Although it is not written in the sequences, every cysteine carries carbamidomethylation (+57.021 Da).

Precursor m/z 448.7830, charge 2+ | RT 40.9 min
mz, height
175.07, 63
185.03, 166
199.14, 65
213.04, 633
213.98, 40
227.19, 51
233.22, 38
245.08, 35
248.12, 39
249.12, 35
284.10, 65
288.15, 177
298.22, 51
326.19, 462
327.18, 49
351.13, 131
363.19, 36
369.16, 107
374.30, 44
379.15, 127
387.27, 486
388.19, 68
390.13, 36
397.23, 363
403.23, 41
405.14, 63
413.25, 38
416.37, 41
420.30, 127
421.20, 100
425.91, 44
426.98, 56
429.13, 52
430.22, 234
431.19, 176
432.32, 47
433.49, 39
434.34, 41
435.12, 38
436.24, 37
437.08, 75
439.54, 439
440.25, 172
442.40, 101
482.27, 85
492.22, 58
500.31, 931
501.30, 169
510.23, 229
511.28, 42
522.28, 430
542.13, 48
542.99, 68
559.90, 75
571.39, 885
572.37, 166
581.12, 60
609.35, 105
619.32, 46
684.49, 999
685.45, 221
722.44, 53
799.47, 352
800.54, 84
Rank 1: PDLALVLR
Est. probability: 0.99
Alternatives: none close
PTMs: none; Molecular formula: C41H73N11O11; Theoretical neutral mass: 895.5491 Da; Share of listed intensity explained: 72%; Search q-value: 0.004; Peptide ends: one end was not made by the enzyme; Order taken from the database: none
Peaks accounted for:
mz,ion
684.49,y(6)
500.31,y(4)
571.39,y(5)
213.04,b(2)
387.27,y(3)
326.19,b(3)
439.54,precursor-H2O++
397.23,b(4)
799.47,y(7)
510.23,b(5)
685.45,y(6) iso1
288.15,y(2)
501.30,y(4) iso1
185.03,a(2)
572.37,y(5) iso1
379.15,b(4)-H2O
369.16,a(4) or y(3)-H2O
609.35,b(6)
482.27,a(5) or y(4)-H2O
800.54,y(7) iso1
388.19,y(3) iso1
175.07,y(1)
492.22,b(5)-H2O
722.44,b(7)
298.22,a(3)
511.28,b(5) iso1

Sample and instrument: Sample details: run type: standard; material: synthetic tryptic peptide pool. Instrument: Orbitrap Fusion ETD; fragmentation: CID. Fragment masses are of low resolution, good to about 0.5 m/z. These are synthetic peptides, not a digest.